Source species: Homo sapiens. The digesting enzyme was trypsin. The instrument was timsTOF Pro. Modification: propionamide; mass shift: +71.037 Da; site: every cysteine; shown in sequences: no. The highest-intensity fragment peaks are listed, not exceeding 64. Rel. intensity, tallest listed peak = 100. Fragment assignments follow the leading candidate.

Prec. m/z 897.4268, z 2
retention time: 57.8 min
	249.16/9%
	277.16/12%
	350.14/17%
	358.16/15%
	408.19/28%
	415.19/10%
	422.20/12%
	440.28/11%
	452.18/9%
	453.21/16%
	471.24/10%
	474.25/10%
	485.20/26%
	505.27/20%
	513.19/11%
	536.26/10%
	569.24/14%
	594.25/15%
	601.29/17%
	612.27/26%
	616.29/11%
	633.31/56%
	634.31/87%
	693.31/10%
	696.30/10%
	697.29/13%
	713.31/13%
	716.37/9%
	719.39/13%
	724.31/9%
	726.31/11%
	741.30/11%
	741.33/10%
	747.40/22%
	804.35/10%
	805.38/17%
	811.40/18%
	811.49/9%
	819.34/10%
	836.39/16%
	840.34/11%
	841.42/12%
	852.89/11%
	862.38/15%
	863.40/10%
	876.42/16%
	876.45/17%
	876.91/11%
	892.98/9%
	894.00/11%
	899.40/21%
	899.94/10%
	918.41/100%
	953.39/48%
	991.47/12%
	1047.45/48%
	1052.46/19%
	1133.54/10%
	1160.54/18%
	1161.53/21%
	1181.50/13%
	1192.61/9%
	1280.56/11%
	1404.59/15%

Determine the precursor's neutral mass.
1792.839 Da [(m/z − 1.00728) × 2].

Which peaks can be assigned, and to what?
918.41 y10, 634.31 b5, 633.31 y6, 1047.45 y11, 408.19 y3, 747.40 b6, 1161.53 b11, 505.27 b4, 1160.54 y12, 876.42 b7, 1404.59 y14, 358.16 internal-LDE, 277.16 b2, 616.29 b5-H2O, 804.35 y8, 471.24 internal-LDEL, 536.26 y5, 1133.54 a11, 249.16 a2

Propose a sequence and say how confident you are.
LYLDELEGGGNPGASCK
Probability: 0.99

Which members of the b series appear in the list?
b2, b4, b5, b6, b7 and b11.